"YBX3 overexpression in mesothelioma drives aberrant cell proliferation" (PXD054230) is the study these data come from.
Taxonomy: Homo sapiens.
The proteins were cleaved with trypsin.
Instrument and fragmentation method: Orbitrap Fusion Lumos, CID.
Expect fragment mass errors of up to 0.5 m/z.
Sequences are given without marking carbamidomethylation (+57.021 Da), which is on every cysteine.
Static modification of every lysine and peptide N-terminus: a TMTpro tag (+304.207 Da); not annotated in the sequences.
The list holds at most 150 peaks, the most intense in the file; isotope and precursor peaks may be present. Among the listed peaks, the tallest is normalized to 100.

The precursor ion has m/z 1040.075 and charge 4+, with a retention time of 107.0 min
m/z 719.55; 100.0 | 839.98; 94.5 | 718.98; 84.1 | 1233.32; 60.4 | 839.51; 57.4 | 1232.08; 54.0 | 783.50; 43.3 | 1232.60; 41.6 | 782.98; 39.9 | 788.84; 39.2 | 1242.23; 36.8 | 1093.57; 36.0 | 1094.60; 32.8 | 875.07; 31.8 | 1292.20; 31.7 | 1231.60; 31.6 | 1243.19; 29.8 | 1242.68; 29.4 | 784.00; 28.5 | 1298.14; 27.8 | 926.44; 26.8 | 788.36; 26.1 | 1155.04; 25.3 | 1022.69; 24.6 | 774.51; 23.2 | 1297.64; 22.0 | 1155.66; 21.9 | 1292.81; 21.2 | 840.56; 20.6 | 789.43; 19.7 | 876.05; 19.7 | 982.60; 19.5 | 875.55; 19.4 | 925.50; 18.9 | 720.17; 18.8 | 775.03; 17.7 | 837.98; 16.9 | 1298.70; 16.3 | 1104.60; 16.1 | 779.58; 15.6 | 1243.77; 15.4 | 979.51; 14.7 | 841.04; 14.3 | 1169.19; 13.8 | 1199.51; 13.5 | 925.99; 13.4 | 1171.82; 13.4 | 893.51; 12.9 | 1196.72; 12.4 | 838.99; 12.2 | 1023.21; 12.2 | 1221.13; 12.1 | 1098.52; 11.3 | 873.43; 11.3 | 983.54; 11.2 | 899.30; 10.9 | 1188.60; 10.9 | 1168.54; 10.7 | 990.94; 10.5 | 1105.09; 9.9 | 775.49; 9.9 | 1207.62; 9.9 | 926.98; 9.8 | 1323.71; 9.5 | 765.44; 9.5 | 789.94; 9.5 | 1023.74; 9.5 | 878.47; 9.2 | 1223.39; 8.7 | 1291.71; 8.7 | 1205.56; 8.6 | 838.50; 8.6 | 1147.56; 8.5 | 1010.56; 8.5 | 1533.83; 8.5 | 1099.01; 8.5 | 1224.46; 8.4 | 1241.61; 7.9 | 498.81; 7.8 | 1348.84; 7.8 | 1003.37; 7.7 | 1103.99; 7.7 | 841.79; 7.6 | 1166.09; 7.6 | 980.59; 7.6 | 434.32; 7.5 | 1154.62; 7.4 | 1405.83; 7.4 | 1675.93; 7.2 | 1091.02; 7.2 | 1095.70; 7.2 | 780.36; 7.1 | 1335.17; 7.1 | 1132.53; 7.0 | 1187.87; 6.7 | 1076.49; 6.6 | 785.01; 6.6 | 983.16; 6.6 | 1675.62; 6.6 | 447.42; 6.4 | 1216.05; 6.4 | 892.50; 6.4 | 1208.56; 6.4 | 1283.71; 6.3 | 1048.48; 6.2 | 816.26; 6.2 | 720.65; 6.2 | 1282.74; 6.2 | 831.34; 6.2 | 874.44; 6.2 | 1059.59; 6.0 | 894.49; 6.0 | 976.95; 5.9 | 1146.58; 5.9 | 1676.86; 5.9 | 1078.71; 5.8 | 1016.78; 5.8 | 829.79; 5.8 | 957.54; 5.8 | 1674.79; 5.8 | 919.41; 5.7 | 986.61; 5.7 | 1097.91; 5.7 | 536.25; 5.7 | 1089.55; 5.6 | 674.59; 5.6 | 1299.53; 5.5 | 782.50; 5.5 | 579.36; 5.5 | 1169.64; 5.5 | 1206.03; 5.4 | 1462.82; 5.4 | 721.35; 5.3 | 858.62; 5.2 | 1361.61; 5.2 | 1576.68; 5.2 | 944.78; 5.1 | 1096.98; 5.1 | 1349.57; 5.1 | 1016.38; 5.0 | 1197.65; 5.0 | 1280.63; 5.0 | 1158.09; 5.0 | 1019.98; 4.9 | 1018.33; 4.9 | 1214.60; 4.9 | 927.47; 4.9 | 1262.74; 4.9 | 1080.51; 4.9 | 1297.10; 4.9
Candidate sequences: {"ETPFLSNPGTNLVFEDEITALQPEVDKLK": "firm"}
Formula: C170[13C]21H305N37[15N]6O58; Matched intensity: 26%; Bonds covered: 14 of 28; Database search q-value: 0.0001; Source protein: 5'-nucleotidase (NT5E, P21589); Residues: 180-208; Observed mass: 4156.271 Da
Fragment assignments: 718.98 = y7 2+, 1233.32 = y16-H2O 2+, 839.51 = y9 2+, 782.98 = y8 2+, 1242.23 = y16 2+ or y28 3+, 1093.57 = b7, 875.07 = y10 2+, 1292.20 = y17 2+, 1231.60 = b20-H2O 2+, 1155.04 = b18 2+, 1297.64 = b21 2+, 1104.60 = y14 2+, 779.58 = b4 or y15 3+, 979.51 = b6, 1098.52 = b17 2+, 899.30 = y18 3+, 1168.54 = y15 2+, 1205.56 = b19 2+, 980.59 = b6 isotope, 1675.62 = b13 isotope, 892.50 = b5, 1674.79 = b13, 1462.82 = b11